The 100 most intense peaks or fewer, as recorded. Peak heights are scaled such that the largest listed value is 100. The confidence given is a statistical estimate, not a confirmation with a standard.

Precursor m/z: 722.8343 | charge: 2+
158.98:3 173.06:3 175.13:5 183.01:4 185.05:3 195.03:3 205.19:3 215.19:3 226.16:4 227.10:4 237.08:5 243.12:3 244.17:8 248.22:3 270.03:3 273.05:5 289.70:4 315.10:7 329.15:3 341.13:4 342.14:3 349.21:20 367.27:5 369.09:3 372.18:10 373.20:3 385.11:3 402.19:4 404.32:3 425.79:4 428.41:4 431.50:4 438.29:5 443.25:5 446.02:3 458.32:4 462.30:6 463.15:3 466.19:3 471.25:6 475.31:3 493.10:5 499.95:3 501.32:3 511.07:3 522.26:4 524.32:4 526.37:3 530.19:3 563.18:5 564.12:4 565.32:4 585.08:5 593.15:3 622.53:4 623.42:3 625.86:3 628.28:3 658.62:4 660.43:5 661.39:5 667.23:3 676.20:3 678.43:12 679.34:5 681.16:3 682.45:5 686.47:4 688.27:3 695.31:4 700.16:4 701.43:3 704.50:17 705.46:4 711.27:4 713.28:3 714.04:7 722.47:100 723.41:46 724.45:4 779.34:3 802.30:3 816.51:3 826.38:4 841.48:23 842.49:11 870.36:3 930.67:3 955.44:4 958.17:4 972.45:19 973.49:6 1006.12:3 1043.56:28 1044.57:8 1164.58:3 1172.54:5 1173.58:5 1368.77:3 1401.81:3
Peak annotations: 248.22 y2, 349.21 y3, 462.30 y4, 678.43 y6, 841.48 y7, 972.45 y8, 1043.56 y9, 522.26 y9^2, 1172.54 y10, 158.98 b2, 273.05 b3, 402.19 b4, 385.11 b4-NH3, 714.04 p-H2O^2, 842.49 y7 13C, 973.49 y8 13C, 1044.57 y9 13C
Sequence: SANEAMYDTITTK (99%)
Mods: none | Calculated monoisotopic mass: 1443.6552 Da | Precursor error: -0.8 ppm | Matched intensity: 26% | Bond coverage: 9 of 12 | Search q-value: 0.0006 | Precursor neutral mass: 1443.654 Da | Stretches of unproven order: S1-A2, D8-T9, T12-K13

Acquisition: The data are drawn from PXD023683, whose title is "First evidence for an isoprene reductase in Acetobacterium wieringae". An anaerobic enrichment culture dominated by Acetobacterium wieringae (with a minor Comamonas sp.) was grown on H2/bicarbonate with or without isoprene to find proteins involved in isoprene reduction to methylbutene. Label-free comparative metaproteomics of replicate cultures from both conditions was combined with metagenome-assembled genomes. Sample conditions: organism: enrichment culture (Acetobacterium wieringae and Comamonas sp.); material: cells; medium: H2/bicarbonate minimal medium; treatment: no isoprene; time: 10 days. Proteolysis was carried out with trypsin. MS/MS on Orbitrap Fusion Lumos, fragmentation by HCD. The fragment scans are low resolution (about ±0.5 m/z).